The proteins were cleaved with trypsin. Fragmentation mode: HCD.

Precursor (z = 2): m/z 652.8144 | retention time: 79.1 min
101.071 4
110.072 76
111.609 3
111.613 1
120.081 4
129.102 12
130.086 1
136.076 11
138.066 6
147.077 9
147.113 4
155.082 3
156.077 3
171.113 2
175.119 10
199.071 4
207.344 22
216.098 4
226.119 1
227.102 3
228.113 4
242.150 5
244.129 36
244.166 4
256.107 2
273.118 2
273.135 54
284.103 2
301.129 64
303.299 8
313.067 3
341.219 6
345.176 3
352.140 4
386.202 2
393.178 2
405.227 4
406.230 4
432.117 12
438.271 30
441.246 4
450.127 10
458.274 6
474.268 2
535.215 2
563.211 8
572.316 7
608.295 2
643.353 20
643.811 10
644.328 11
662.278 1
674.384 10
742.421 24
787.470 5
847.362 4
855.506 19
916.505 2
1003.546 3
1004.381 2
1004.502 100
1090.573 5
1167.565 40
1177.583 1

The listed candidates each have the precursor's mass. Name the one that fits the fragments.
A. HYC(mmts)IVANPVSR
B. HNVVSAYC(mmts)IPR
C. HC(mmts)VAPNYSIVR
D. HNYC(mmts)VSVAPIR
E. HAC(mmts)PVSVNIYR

Answer: A
Looking at matched b and y ions, we get 13 for A, 2 for B, 2 for C, 2 for D and 3 for E.

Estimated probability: 99%
Peak labels: 175.12 = y1 | 458.27 = y4 | 572.32 = y5 | 643.35 = y6 | 742.42 = y7 | 855.51 = y8 | 1004.50 = y9 | 1167.57 = y10 | 301.13 = b2 | 450.13 = b3 | 563.21 = b4 | 662.28 = b5 | 847.36 = b7 | 441.25 = y4-NH3 | 432.12 = b3-H2O | 273.14 = a2 | 535.22 = a4 | 643.81 = p-H2O²⁺ | 171.11 = int VA | 313.07 = int YC(mmts) | 110.07 = imm. H | 136.08 = imm. Y